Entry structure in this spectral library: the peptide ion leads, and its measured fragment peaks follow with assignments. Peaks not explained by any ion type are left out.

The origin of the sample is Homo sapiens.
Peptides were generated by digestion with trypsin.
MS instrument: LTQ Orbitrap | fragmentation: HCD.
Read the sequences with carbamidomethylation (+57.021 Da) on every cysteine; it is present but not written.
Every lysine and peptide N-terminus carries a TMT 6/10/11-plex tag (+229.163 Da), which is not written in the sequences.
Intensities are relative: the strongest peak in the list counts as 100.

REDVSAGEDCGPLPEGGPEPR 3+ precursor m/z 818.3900
[155.08,5] (int GP)
[175.12,4] (y1)
[199.11,5] (int PE-CO)
[227.10,6] (int PE)
[230.17,5] (tag ion)
[255.15,8] (y2-NH3)
[272.17,44] (y2)
[315.67,25] (b3^2+)
[408.72,5] (b5^2+)
[419.71,16] (y8^2+)
[472.75,5] (b7^2+)
[498.26,4] (y4)
[537.27,13] (b8^2+)
[555.29,4] (y5)
[567.24,6] (int PEGGPE)
[585.78,5] (b9-H2O^2+)
[594.79,51] (b9^2+)
[612.31,34] (y6)
[630.34,9] (b3)
[674.80,12] (b10^2+)
[703.31,29] (b11^2+)
[741.35,12] (y7)
[751.84,20] (b12^2+)
[808.38,12] (b13^2+)
[821.38,4] (y8-NH3)
[838.40,100] (y8)
[887.48,4] (b6)
[944.50,4] (b7)
[951.49,8] (y9)
[1048.55,18] (y10)
[1073.54,5] (b8)
[1105.56,16] (y11)
[1188.57,12] (b9)
[1265.59,11] (y12)
[1405.62,9] (b11)
Assignment confidence: 99%

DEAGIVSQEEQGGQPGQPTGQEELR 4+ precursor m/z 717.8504
[101.07,12] (immonium Q)
[155.08,6] (int PG)
[171.11,4] (int GI)
[175.12,9] (y1)
[186.09,5] (int QG)
[216.10,9] (int SQ)
[230.17,5] (tag ion)
[240.10,5] (int QE-H2O)
[243.11,7] (int QGG)
[258.11,6] (int QE)
[283.14,31] (int GQP)
[288.20,8] (y2)
[345.14,6] (int SQE)
[345.20,4] (b1)
[369.14,4] (int QEE-H2O)
[371.17,4] (int QGGQ)
[387.15,4] (int QEE)
[417.25,2] (y3)
[465.24,15] (y8^2+)
[474.24,5] (b2)
[545.27,7] (b3)
[546.29,6] (y4)
[597.79,7] (y11-NH3^2+)
[602.30,41] (b4)
[606.30,6] (y11^2+)
[687.39,14] (a5)
[715.38,73] (b5)
[786.45,2] (a6)
[814.45,47] (b6)
[832.41,10] (y7)
[883.47,5] (b7-H2O)
[901.48,9] (b7)
[911.46,8] (y8-H2O)
[929.47,100] (y8)
[1011.53,2] (b8-H2O)
[1029.54,7] (b8)
[1040.50,6] (y9-NH3)
[1057.53,4] (y9)
[1114.55,4] (y10)
[1158.58,5] (b9)
[1211.60,20] (y11)
[1287.63,4] (b10)
Assignment confidence: 99%

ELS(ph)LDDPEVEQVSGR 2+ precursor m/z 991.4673
[102.05,4] (immonium E)
[175.12,11] (y1)
[230.17,27] (tag ion)
[331.22,11] (a1)
[359.21,25] (b1)
[472.30,6] (b2)
[541.31,13] (b3-H3PO4)
[654.40,5] (b4-H3PO4)
[769.43,12] (b5-H3PO4)
[774.41,9] (y7)
[884.46,52] (b6-H3PO4)
[942.48,100] (precursor-H3PO4^2+)
[1000.50,96] (y9)
[1110.55,4] (b8-H3PO4)
[1115.53,9] (y10)
Assignment confidence: 99%